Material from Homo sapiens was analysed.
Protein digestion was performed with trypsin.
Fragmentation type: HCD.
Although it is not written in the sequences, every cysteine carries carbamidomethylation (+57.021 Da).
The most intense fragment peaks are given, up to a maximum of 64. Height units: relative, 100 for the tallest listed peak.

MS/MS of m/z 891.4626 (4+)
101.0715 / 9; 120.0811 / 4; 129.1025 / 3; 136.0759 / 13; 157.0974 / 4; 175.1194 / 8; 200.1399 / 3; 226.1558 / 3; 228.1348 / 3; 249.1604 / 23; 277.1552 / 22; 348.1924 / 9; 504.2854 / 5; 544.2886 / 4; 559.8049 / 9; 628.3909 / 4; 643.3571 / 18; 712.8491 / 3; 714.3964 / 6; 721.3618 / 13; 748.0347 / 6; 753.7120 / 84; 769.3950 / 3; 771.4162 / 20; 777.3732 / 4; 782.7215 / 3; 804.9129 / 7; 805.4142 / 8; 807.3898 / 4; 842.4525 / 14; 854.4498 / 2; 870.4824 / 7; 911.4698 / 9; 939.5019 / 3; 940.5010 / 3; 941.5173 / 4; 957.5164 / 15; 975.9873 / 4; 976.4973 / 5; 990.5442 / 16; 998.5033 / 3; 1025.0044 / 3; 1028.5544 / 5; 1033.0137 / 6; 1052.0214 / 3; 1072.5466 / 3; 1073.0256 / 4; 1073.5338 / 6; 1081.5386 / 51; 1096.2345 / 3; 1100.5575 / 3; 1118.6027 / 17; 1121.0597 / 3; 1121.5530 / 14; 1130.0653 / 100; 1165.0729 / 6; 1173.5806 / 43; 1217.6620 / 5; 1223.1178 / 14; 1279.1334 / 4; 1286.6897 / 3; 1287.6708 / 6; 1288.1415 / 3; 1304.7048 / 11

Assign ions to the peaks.
175.12 [y(1) +R] | 712.85 [y(10) 2+] | 769.40 [y(11) 2+ +I] | 804.91 [y(12) 2+ +A] | 854.45 [y(13) 2+ +V] | 911.47 [y(14) 2+ +N] | 975.99 [y(15) 2+ +E] | 1033.01 [y(16) 2+ +N] | 1081.54 [y(17) 2+ +P] | 721.36 [y(17) 3+] | 1130.07 [y(18) 2+ +P] | 753.71 [y(18) 3+] | 782.72 [y(19) 3+ +S] | 1223.12 [y(20) 2+ +V] | 1072.55 [y(28) 3+] | 1096.23 [y(29) 3+ +A] | 277.16 [b(2) +YL] | 348.19 [b(3) +A] | 990.54 [b(10)] | 1118.60 [b(11) +Q] | 559.80 [b(11) 2+] | 1217.66 [b(12) +V] | 1304.70 [b(13) +S] | 1073.03 [y(17)-NH3 2+] | 1121.06 [y(18)-H2O 2+] | 1121.55 [y(18)-NH3 2+] | 1165.07 [y(19)-NH3 2+] | 1286.69 [b(13)-H2O] | 1287.67 [b(13)-NH3] | 249.16 [a(2)] | 129.10 [int. GV-CO] | 157.10 [int. GV] | 200.14 [int. VQ-CO] | 226.16 [int. PK] | 228.13 [int. VQ] | 544.29 [int. PKGFGG] | 101.07 [immonium Q] | 120.08 [immonium F] | 136.08 [immonium Y] | 805.41 [y(12) 2+ isotope] | 976.50 [y(15) 2+ isotope] | 1073.53 [y(17)-NH3 2+ isotope]

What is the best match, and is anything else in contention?
YLAPKGFGGVQVSPPNENVAIHNPFRPWWER
How sure: near certain